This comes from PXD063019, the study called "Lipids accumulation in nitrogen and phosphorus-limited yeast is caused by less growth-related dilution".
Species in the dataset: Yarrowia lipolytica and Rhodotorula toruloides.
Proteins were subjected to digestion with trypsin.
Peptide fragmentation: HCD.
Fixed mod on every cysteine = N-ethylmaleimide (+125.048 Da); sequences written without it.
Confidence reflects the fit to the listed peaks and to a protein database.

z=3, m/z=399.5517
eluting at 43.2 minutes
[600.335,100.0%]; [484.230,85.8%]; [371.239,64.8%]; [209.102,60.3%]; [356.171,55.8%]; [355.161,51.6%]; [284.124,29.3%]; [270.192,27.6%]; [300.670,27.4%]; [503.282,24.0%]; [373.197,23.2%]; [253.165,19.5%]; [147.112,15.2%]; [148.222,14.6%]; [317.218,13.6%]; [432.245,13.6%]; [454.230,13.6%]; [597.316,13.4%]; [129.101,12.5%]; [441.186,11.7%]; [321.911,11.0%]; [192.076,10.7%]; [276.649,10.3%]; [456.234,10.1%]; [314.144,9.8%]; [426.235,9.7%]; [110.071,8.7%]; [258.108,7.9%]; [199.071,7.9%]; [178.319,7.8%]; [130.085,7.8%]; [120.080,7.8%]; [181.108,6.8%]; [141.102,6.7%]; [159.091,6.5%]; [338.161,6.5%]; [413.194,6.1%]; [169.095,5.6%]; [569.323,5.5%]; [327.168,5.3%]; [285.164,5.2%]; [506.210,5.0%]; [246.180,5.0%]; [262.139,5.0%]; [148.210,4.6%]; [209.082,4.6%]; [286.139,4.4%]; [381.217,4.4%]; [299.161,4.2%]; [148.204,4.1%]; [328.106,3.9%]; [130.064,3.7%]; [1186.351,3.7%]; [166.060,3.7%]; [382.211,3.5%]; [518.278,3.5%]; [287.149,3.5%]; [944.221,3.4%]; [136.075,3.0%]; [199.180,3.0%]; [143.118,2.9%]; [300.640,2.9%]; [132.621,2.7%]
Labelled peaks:
m/z 147.112: y1
m/z 246.180: y2
m/z 317.218: y3
m/z 432.245: y4
m/z 503.282: y5
m/z 600.335: y6
m/z 300.670: y6^2
m/z 209.102: b2
m/z 356.171: b3
m/z 484.230: b4
m/z 597.316: b5
m/z 299.161: b5^2
m/z 129.101: y1-18
m/z 130.085: y1-17
m/z 338.161: b3-18
m/z 181.108: a2
m/z 456.234: a4
m/z 141.102: int. PA-28
m/z 169.095: int. PA
m/z 258.108: int. ADA
m/z 284.124: int. PAD
m/z 286.139: int. DAV
m/z 355.161: int. PADA
m/z 413.194: int. HFQ
m/z 454.230: int. PADAV
m/z 110.071: imm. H
m/z 120.080: imm. F
Potential peptides:
1. AHFQIPADAVK (prob. 0.99)
PTMs: none
Theoretical neutral mass: 1195.6350 Da
Mass error: -1.4 ppm
Cleavages seen: 9 of 10
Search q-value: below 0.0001
Observed mass: 1195.633 Da